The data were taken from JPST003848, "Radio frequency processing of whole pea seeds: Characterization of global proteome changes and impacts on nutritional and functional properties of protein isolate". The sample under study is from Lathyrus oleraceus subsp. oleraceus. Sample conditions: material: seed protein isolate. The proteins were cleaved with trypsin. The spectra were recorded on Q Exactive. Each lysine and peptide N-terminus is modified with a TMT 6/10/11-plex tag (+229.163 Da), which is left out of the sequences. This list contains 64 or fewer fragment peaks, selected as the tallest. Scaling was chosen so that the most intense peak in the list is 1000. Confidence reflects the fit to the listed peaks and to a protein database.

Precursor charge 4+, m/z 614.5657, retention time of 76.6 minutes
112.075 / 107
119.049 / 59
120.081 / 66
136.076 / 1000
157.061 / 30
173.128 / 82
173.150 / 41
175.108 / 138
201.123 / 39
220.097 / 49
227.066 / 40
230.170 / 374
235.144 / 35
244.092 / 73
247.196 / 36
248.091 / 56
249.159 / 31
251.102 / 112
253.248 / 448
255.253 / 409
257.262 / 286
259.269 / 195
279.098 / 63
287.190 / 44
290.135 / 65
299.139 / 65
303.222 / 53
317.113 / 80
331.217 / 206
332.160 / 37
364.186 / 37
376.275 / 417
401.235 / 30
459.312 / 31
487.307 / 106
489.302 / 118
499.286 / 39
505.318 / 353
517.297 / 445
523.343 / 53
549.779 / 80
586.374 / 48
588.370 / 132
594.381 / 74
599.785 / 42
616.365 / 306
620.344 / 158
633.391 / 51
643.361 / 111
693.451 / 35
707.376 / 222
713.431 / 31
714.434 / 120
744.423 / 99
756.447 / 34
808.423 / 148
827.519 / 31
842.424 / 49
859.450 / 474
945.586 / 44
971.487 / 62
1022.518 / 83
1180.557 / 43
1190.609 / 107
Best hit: TWVQDYVSLYYTSDEK, almost certain
PTMs: only the fixed ones | Chemical formula: C108[13C]8H169N21[15N]2O35 | Error: -1.0 ppm | Intensity explained: 63% | Bond coverage: 12 of 15 | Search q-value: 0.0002 | Order taken from the database: V7-Y10
Annotation: 136.08 imm. Y, 173.13 int. SL-CO, 201.12 int. SL, 230.17 intact tag, 244.09 int. QD, 251.10 int. DY-CO, 279.10 int. DY, 303.22 a1, 331.22 b1, 364.19 int. SLY, 376.28 y1, 487.31 y2-H2O, 489.30 a2, 499.29 b2-H2O, 505.32 y2, 517.30 b2, 588.37 a3, 616.37 b3, 620.34 y3, 707.38 y4, 744.42 b4, 808.42 y5, 842.42 b5-NH3, 859.45 b5, 971.49 y6, 1022.52 b6, 1190.61 b8-H2O